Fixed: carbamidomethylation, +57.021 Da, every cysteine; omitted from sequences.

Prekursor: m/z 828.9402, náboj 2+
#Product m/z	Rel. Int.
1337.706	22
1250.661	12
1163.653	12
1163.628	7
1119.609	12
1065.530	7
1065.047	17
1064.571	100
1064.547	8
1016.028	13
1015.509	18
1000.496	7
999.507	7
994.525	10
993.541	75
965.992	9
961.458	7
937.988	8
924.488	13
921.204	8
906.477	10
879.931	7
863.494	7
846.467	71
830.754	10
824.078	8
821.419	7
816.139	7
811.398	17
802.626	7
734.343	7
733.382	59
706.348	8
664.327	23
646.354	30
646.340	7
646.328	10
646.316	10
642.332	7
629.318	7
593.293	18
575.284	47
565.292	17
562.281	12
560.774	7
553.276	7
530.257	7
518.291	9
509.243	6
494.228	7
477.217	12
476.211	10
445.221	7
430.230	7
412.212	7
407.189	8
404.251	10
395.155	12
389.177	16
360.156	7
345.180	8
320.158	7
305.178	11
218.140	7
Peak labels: 305.18 [y3], 320.16 [b3], 389.18 [b4-H2O], 404.25 [y4], 407.19 [b4], 476.21 [b5-H2O], 494.23 [b5], 518.29 [y5], 575.28 [b6-H2O], 593.29 [b6], 629.32 [y6-NH3], 646.32 [b7-H2O], 646.35 [y6], 664.33 [b7], 733.38 [y7], 811.40 [b8], 846.47 [y8], 906.48 [b9-H2O], 924.49 [b9], 993.54 [y9], 1064.57 [y10], 1163.65 [y11], 1250.66 [y12], 1337.71 [y13]
Best hit: YGVSSVAFLSQNVTGK
Reliability: 99%
Competing matches: nothing close
Formula: C74H117N19O24 | Error: +8.4 ppm | Intensity explained: 63% | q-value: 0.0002 | Protein match: GTP-binding protein (NEF87_000831, A0ABY6HM06) | Residues: 405-420 | Measured neutral mass: 1655.866 Da | Residues whose order the peaks leave open: Y1-V3, T14-K16

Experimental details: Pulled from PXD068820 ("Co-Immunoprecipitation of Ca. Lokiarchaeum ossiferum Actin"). This sample is of Candidatus Lokiarchaeum ossiferum origin. Mild formaldehyde crosslinking, detergent lysis, anti-Lokiactin or IgG magnetic-bead IP; on-bead LysC/trypsin digestion, C18 StageTips; nanoLC (Aurora C18, 60 min gradient) on timsTOF HT in DDA-PASEF mode; FragPipe label-free quantification. Sample conditions: material: formaldehyde-crosslinked cell lysate; treatment: anti-Lokiactin antibody pull-down; extract: immunoprecipitation, on-bead digest. The proteins had been digested by trypsin. Spectra from timsTOF HT.